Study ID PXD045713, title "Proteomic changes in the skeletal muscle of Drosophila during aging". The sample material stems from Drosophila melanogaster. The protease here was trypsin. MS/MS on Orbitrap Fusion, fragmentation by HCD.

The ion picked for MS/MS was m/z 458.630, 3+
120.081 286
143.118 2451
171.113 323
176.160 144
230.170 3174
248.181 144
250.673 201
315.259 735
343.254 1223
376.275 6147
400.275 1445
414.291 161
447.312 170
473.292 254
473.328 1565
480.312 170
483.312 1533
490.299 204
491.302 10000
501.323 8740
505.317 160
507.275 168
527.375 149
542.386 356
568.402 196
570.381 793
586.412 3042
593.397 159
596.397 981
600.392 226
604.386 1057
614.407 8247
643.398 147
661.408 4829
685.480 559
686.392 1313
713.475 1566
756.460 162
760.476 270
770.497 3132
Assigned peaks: y1 +K(+229.16) at 376.275, y2 +D at 491.302, y3 +I at 604.386, y4 +G at 661.408, y5 +V at 760.476, b1 +(+229.16)-I at 343.254, b2 +G at 400.275, b3 +T at 501.323, b4 +L at 614.407, b5 +V at 713.475, b6 +G at 770.497, y2-H2O at 473.292, y4-H2O at 643.398, b3-H2O at 483.312, b4-H2O at 596.397, a1 at 315.259, a3 at 473.328, a4 at 586.412, a5 at 685.480, int. GI-CO at 143.118, int. GI at 171.113, tag ion at 230.170
Peptide: (+229.16)-IGTLVGIDK(+229.16) (prob. 99%)
PTMs: a TMT 6/10/11-plex tag on the N-terminus and a TMT 6/10/11-plex tag on K9
Theoretical neutral mass: 1372.8695 Da
Matched intensity: 92%
Bond coverage: 8 of 8
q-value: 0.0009
Protein: NADH dehydrogenase [ubiquinone] 1 alpha subcomplex subunit 12 (ND-B17.2, Q9VQD7)
Location: 38-46
Stretches of unproven order: none